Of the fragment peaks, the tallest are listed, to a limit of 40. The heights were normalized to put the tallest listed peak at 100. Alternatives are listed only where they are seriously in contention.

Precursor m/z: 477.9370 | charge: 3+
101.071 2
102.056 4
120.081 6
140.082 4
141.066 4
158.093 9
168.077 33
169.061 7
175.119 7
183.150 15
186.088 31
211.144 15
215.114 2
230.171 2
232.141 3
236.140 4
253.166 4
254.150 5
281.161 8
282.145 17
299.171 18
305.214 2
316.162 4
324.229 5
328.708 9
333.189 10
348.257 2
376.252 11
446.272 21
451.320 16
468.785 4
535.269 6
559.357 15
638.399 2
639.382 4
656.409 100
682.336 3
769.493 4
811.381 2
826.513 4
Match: (tmtpro)-DDFEAVK(tmtpro) (fairly high, 90%)
Molecular formula: C52[13C]14H104N10[15N]4O20
Precursor error: -0.7 ppm
Bonds covered: 4 of 6
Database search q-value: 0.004
Observed mass: 1430.789 Da
Order not fixed by the main ion series: D1-D2, A5-V6
Matched peaks:
101.071 2 n/a
102.056 4 Imm-E
120.081 6 Imm-F
140.082 4 n/a
141.066 4 n/a
158.093 9 n/a
168.077 33 n/a
169.061 7 n/a
175.119 7 n/a
183.150 15 n/a
186.088 31 n/a
211.144 15 n/a
215.114 2 n/a
230.171 2 n/a
232.141 3 n/a
236.140 4 n/a
253.166 4 n/a
254.150 5 n/a
281.161 8 n/a
282.145 17 n/a
299.171 18 n/a
305.214 2 intact tag
316.162 4 n/a
324.229 5 n/a
328.708 9 n/a
333.189 10 n/a
348.257 2 n/a
376.252 11 n/a
446.272 21 n/a
451.320 16 y1+
468.785 4 n/a
535.269 6 b2+
559.357 15 n/a
638.399 2 n/a
639.382 4 n/a
656.409 100 n/a
682.336 3 b3+
769.493 4 n/a
811.381 2 b4+
826.513 4 n/a

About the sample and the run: Sample organism: Arabidopsis thaliana. Conditions of this sample: material: seedlings; medium: MS solid medium. The digesting enzyme was trypsin. The spectra come from Q Exactive HF, and fragmentation was by HCD.